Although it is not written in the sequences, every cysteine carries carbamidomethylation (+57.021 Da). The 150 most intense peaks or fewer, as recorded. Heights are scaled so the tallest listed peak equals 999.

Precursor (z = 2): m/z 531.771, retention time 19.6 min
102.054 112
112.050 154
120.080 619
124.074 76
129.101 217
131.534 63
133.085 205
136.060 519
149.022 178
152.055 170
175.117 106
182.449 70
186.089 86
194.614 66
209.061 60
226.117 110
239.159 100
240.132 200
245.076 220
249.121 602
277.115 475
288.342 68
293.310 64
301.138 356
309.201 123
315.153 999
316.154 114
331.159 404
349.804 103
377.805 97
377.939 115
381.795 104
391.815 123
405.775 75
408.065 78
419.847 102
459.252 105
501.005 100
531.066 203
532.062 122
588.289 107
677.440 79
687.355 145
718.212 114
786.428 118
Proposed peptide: FEVVEKPQS, near certain, 99%
PTMs: none; Share of listed intensity explained: 32%; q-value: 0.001; Protein: ATP synthase peripheral stalk subunit F6, mitochondrial (ATP5PF, P02721); Residues: 100-108; Species: Bos taurus; Order taken from the database: F1-E2, P7-S9
Peak identities: 120.080: immonium F | 249.121: a2 | 277.115: b2 | 331.159: y3 | 687.355: y6 | 786.428: y7 | 102.054: immonium E | 588.289: y5 | 459.252: y4

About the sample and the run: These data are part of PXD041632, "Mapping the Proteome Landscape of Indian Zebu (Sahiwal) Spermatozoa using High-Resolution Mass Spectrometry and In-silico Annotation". The specimen is from Bos taurus. Recorded for this sample: strain: Sahiwal; material: spermatozoa. Digestion protease: trypsin. These spectra were measured on maXis.